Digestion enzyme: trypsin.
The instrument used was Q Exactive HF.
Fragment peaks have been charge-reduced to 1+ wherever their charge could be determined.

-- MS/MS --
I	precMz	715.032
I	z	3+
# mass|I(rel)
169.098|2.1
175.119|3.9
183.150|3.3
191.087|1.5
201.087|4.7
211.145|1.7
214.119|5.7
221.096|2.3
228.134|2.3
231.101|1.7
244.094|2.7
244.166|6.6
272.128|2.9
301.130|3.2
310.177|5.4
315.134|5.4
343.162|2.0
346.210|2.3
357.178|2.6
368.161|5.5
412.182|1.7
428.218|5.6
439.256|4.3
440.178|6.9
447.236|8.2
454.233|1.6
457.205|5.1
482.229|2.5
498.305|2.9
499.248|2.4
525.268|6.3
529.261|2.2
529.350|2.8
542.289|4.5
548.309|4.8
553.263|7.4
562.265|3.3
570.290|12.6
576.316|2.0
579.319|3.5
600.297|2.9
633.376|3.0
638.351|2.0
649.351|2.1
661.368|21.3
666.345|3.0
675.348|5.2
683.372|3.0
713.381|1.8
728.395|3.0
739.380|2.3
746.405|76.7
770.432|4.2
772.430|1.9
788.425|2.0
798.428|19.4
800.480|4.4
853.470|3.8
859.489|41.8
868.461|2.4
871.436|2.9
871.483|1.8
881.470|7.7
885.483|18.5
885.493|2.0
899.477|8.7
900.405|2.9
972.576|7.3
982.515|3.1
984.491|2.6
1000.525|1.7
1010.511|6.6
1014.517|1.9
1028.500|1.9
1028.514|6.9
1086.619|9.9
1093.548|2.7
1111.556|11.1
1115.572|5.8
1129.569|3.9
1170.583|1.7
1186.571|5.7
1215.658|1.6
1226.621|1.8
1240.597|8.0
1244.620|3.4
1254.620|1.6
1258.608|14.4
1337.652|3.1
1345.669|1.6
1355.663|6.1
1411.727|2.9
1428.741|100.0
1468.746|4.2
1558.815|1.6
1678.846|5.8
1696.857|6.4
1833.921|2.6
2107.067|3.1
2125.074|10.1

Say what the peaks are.
310.18 → y(2)
447.24 → y(3)
562.27 → y(4)
675.35 → y(5)
788.43 → y(6)
885.48 → y(7)
1115.57 → y(9)
1244.62 → y(10)
1345.67 → y(11)
498.31 → b(4)
661.37 → b(5)
798.43 → b(6)
899.48 → b(7)
1028.51 → b(8)
1129.57 → b(9)
1258.61 → b(10)
1355.66 → b(11)
1468.75 → b(12)
1696.86 → b(14)
1833.92 → b(15)
868.46 → y(7)-NH3
881.47 → b(7)-H2O
1010.51 → b(8)-H2O
1111.56 → b(9)-H2O
1240.60 → b(10)-H2O
1337.65 → b(11)-H2O
1678.85 → b(14)-H2O
633.38 → a(5)
770.43 → a(6)
871.48 → a(7)
1000.53 → a(8)
439.26 → int. PIID
576.32 → int. PIIDH
739.38 → int. PIIDHY

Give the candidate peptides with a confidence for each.
1) RLEVYHTETEPIIDHYK	0.99